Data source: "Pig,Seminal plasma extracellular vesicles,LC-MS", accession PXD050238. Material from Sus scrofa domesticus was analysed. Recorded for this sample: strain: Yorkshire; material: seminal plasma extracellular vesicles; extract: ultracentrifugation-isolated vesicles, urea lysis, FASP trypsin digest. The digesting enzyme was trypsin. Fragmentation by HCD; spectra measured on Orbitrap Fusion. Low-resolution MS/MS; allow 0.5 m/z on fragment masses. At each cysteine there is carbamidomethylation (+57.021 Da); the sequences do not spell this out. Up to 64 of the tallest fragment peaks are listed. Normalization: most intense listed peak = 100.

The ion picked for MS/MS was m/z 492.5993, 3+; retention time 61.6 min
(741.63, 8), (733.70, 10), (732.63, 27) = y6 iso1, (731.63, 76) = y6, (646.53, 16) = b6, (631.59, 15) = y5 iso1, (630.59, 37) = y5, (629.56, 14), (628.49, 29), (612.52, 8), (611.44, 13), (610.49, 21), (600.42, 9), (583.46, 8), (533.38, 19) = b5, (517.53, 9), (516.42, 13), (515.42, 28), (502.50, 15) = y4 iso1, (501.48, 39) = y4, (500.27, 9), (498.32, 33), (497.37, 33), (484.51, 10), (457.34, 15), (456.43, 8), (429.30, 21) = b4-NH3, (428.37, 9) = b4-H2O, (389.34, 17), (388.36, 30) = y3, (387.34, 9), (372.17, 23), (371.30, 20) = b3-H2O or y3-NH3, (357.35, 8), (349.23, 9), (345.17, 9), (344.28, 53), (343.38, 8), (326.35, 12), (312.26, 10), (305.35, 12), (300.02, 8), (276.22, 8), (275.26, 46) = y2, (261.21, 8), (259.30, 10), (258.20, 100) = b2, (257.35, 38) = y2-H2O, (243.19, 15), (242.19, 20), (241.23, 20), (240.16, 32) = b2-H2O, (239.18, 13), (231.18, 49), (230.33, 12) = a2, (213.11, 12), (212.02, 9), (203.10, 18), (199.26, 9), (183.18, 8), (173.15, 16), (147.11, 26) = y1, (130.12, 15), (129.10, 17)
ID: QEMGSIVTELIQK
Confidence in the match: very strong, 99%
Calculated monoisotopic mass: 1474.7701 Da
Explained intensity: 45%
Cleavages seen: 9 of 12
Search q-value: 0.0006
Precursor neutral mass: 1474.776 Da
Order not fixed by the main ion series: Q1-E2, M3-S5